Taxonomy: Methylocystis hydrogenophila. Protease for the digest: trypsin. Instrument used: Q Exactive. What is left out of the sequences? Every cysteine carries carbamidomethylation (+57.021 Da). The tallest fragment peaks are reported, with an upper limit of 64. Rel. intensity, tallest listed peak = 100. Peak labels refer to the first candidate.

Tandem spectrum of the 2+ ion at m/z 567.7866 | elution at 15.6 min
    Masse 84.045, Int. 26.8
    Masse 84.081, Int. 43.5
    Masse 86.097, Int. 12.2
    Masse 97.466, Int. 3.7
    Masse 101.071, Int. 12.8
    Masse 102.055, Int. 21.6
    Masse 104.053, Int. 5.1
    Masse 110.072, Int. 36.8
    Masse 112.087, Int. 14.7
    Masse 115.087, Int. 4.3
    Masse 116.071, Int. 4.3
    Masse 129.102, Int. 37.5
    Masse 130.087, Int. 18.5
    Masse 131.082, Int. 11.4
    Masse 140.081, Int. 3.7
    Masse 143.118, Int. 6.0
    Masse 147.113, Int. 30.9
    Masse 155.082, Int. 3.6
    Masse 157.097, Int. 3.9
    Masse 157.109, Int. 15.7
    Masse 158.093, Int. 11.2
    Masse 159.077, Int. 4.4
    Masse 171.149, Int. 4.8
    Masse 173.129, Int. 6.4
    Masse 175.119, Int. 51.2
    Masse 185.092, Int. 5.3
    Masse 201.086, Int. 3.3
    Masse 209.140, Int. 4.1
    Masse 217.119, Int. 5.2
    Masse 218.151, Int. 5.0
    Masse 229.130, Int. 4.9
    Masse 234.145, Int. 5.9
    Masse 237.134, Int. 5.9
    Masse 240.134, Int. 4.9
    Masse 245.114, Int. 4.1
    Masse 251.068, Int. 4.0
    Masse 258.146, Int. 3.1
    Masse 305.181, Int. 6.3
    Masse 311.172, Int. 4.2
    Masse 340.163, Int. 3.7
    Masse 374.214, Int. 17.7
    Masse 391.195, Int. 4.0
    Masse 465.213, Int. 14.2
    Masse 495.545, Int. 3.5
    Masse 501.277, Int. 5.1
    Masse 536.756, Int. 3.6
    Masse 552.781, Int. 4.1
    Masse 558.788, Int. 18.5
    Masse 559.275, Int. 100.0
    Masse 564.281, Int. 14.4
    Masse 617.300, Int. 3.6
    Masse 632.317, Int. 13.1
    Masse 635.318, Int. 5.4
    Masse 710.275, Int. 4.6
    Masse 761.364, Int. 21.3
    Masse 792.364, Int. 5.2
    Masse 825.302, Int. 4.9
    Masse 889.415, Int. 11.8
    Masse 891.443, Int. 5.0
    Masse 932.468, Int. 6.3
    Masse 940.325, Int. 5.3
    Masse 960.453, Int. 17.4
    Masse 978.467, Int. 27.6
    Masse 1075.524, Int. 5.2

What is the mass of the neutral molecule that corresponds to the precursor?
1133.559 Da, obtained as 2 × (m/z − 1.00728).

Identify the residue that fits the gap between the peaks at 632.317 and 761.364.
Here the gap is 129.047, a match for glutamate (E) with its residue mass of 129.043.

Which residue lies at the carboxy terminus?
Arginine, written R.

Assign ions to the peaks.
y1 = 175.119 | y3 = 374.214 | y7 = 792.364 | y8 = 891.443 | y9 = 978.467 | b5 = 501.277 | b6 = 632.317 | b7 = 761.364 | b8 = 889.415 | b9 = 960.453 | y1-18 = 157.109 | y1-17 = 158.093 | y2-17 = 229.130 | prec-18^2+ = 558.788 | prec-17^2+ = 559.275 | internal SA-28 = 131.082 | internal SA = 159.077 | internal VSA-18 = 240.134 | internal VSA = 258.146 | imm(E-18) = 84.045 | imm(Q) = 101.071 | imm(E) = 102.055 | imm(M) = 104.053 | imm(R-17) = 112.087

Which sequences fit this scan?
RSVSAMEQAR
Certainty: 99%

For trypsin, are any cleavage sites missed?
1 skipped, after R1.

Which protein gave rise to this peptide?
Rhodanese-like domain-containing protein (F7D13_06635, A0ABX6EH59, Methylocystis rosea), residues 74 to 83; it is shared, with other genes numbering 1.

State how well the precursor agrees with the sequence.
Expected m/z 567.7878; deviation -2.2 ppm.

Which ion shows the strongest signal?
The ion at m/z 559.275 is prec-17^2+, corresponding to the whole peptide after loss of ammonia.